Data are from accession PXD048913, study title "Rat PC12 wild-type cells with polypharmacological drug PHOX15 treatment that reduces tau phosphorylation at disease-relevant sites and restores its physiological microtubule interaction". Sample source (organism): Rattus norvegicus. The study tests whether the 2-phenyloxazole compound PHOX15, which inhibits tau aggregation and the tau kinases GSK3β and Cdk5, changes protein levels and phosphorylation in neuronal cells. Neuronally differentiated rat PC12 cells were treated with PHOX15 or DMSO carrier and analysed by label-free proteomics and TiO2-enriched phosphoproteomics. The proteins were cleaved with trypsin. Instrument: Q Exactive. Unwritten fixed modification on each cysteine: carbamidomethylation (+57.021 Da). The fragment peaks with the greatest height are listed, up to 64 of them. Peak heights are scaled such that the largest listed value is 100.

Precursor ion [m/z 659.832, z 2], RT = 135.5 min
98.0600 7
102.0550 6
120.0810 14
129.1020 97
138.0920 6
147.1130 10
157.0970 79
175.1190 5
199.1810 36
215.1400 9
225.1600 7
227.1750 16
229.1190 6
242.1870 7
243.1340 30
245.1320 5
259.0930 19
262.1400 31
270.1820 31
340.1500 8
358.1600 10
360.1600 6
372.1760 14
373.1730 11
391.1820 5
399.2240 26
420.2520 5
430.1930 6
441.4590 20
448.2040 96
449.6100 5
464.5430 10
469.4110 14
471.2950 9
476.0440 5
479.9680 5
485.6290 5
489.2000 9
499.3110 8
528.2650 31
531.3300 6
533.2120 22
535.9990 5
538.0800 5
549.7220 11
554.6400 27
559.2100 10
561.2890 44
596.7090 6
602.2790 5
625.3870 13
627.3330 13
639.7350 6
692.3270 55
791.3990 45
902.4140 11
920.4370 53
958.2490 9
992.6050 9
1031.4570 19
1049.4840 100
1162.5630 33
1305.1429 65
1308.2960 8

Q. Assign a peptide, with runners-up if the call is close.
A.
1. (+43.01)-LIEEVMIGEDK [0.90]

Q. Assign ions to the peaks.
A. y(9) at 1049.4840; a(1) at 129.1020; y(4) at 448.2040; b(1) at 157.0970; y(6) at 692.3270; y(8) at 920.4370; y(7) at 791.3990; y(5) at 561.2890; y(10) at 1162.5630; y(2) at 262.1400; b(2) at 270.1820; b(4) at 528.2650; int(IE) at 243.1340; b(3) at 399.2240; int(EE) at 259.0930; int(IEE) at 372.1760; b(5) at 627.3330; y(3)-H2O at 373.1730; int(EEV) at 358.1600; y(1) at 147.1130; int(EEVM) at 489.2000; int(IE-CO) at 215.1400; int(EEV-H2O) at 340.1500; a(2) at 242.1870; int(EVM) at 360.1600; int(EV) at 229.1190; imm E at 102.0550; y(4)-H2O at 430.1930; y(3) at 391.1820; int(MI) at 245.1320

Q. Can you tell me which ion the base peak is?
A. The signal at m/z 1049.4840 is annotated y(9): the last 9 residues (EEVMIGEDK), charge 1+.

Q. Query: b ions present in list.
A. b1, b2, b3, b4 and b5.